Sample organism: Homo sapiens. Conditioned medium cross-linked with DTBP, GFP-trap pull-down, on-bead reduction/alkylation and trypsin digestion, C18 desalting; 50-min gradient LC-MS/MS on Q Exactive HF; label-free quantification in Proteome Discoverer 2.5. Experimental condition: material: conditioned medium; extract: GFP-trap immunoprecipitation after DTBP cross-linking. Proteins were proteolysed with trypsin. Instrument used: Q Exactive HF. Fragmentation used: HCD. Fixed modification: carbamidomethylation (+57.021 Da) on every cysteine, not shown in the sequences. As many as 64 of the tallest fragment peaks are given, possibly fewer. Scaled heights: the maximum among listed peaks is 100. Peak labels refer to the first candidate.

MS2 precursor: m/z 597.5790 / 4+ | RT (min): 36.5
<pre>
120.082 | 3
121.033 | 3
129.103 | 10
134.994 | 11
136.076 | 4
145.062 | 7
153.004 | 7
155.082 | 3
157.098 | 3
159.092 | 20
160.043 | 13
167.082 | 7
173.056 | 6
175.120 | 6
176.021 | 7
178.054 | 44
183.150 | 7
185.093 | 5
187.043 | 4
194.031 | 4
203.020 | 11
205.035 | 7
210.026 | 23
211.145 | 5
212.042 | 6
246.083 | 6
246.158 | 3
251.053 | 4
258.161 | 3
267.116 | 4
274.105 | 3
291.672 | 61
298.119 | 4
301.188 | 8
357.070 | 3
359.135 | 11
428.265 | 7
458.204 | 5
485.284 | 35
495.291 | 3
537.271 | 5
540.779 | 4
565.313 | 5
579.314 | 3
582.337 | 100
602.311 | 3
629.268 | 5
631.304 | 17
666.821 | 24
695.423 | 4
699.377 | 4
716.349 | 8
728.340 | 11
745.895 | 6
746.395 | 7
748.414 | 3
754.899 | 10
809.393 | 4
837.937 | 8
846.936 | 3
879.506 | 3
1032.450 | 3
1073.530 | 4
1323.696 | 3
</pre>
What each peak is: y6 582.337, y6++ 291.672, y5 485.284, b7 728.340, internal VG-CO 129.103, b15++ 754.899, b17-H2O++ 837.937, b15-NH3++ 746.395, internal PI-CO 183.150, b2 145.062, y4 428.265, internal PS-H2O 167.082, y1 175.120, b15-H2O++ 745.895, y6-NH3 565.313, internal PI 211.145, b6 629.268, internal PS 185.093, y7 695.423, Imm-F 120.082, internal PG 155.082, b17++ 846.936, b13 1323.696, internal PIVGQ 495.291, y9 879.506, b3 274.105, y22+++ 748.414, internal VG 157.098
Matches: {"SGEAFHVGKTPIVGQPSIPGGPVR": "90%"}
PTMs: none
Elemental formula: C107H171N31O31
Monoisotopic mass: 2386.2757 Da
Share of listed intensity explained: 53%
Bonds covered: 11 of 23
Order not fixed by the main ion series: S1-G2, A4-H6, G8-V13, G14-Q15, P16-S17, G21-V23